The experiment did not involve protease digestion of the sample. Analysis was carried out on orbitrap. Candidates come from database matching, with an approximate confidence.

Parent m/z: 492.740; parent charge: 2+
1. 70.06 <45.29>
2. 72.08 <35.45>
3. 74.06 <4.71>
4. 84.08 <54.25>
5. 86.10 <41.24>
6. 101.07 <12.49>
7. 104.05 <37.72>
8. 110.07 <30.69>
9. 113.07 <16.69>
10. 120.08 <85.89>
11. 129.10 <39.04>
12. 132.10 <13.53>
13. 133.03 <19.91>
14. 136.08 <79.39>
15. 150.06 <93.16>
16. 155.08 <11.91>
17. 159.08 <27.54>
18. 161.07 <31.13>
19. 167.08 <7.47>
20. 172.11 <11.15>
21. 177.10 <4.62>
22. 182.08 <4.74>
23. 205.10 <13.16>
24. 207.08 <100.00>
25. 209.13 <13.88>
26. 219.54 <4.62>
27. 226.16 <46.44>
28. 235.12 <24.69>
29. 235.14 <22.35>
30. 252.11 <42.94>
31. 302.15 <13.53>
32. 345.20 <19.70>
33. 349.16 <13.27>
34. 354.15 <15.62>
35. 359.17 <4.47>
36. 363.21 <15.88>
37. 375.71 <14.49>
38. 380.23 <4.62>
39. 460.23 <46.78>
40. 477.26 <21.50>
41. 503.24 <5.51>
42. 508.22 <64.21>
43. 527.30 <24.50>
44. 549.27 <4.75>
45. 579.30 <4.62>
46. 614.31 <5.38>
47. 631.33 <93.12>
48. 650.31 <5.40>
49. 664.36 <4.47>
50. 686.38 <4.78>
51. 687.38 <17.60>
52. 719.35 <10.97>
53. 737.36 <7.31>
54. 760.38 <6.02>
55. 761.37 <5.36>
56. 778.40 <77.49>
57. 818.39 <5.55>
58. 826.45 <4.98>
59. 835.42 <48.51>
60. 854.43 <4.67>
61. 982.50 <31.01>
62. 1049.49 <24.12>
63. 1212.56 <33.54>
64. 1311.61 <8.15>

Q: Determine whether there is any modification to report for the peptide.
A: No, there is none to report.

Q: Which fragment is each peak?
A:
- 70.06: immonium P
- 84.08: immonium K-NH3
- 104.05: immonium M
- 110.07: immonium H
- 120.08: immonium F
- 150.06: y1
- 155.08: internal PG
- 177.10: internal GF-CO
- 205.10: internal GF
- 207.08: y2
- 209.13: b2-NH3
- 226.16: b2
- 235.12: internal PH
- 252.11: internal HN
- 302.15: internal PGF
- 345.20: b3-H2O
- 349.16: internal PHN
- 354.15: y3
- 359.17: internal PGFG
- 363.21: b3
- 460.23: b4-NH3
- 477.26: b4
- 503.24: internal PHNPG
- 508.22: y5
- 614.31: b6-NH3
- 631.33: b6
- 650.31: internal PHNPGF
- 760.38: b7-H2O
- 761.37: b7-NH3
- 778.40: b7
- 818.39: b8-NH3
- 835.42: b8

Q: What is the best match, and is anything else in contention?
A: KPHNPGFGM
Reliability: almost certain, 99%

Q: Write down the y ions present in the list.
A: y1, y2, y3 and y5.